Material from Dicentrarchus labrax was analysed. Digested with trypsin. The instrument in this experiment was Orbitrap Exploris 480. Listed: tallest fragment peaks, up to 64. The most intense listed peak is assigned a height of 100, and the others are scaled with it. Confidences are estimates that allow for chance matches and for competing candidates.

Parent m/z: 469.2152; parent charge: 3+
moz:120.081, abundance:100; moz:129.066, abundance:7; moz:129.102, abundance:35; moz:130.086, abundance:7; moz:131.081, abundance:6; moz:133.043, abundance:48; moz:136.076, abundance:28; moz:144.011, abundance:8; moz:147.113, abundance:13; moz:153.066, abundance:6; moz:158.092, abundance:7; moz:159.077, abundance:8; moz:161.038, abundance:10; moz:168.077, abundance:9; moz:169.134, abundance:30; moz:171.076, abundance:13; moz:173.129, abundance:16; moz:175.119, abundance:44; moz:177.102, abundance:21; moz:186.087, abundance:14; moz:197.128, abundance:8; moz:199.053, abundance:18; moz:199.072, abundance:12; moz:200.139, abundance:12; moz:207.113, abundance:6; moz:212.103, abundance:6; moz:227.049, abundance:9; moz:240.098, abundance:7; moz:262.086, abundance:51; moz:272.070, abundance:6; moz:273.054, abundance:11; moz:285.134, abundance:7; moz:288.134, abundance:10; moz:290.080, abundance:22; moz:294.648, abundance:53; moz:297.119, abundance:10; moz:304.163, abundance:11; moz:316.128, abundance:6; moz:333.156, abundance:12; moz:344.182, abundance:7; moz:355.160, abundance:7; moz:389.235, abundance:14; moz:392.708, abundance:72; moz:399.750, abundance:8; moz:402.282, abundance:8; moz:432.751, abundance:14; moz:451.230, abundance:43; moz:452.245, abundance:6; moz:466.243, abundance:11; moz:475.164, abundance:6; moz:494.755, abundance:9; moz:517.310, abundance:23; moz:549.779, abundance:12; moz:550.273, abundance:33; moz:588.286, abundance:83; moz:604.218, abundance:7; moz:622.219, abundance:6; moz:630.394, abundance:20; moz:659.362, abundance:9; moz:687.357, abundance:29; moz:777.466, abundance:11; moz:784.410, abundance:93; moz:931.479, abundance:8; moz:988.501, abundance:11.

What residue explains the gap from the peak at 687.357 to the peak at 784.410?
The step is 97.053; proline (P) has residue mass 97.053 and matches it.

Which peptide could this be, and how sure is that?
1. C[Carbamidomethyl]EQGFPVHFER, 0.99

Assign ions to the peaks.
120.081 imm(F); 133.043 a1; 158.092 y1-NH3; 169.134 int(PV-CO); 175.119 y1; 186.087 int(QG); 197.128 int(PV); 262.086 a2; 272.070 b2-H2O; 285.134 int(HF); 290.080 b2; 294.648 y4(2+); 304.163 y2; 333.156 int(QGF); 344.182 y5(2+); 392.708 y6(2+); 451.230 y3; 466.243 y7(2+); 475.164 b4; 494.755 y8(2+); 549.779 y9-H2O(2+); 550.273 y9-NH3(2+); 588.286 y4; 604.218 b5-H2O; 687.357 y5; 784.410 y6; 931.479 y7; 988.501 y8

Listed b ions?
b2 and b4.

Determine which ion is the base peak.
The signal at m/z 120.081 is annotated imm(F): the immonium ion of phenylalanine.

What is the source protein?
Ribonuclease A-domain domain-containing protein (A0A8C4EP39), residues 127 to 137.

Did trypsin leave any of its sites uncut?
No, none.